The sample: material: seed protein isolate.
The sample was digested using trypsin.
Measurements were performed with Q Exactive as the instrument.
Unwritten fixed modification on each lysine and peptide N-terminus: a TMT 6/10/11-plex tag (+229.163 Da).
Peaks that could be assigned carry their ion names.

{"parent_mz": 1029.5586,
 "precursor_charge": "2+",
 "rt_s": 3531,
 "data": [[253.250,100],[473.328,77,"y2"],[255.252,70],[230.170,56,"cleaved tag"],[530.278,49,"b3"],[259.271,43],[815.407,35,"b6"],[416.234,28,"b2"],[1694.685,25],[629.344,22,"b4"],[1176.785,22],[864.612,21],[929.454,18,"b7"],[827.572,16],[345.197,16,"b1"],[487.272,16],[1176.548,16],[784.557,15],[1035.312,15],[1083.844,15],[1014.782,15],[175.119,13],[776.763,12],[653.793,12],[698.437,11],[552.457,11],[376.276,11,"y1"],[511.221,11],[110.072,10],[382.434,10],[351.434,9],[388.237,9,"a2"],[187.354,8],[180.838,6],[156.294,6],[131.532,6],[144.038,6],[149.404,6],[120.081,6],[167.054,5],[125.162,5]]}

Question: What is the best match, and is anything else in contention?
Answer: DANVADNLEETALPK
Probability correct: 0.99

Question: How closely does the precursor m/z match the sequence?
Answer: m/z calculated: 1029.5596. Resulting error: -1.0 ppm.

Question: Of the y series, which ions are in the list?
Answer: y1 and y2.

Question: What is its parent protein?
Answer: UBX domain-containing protein (KIW84_043335, A0A9D4XF23, Pisum sativum), residues 348 to 362.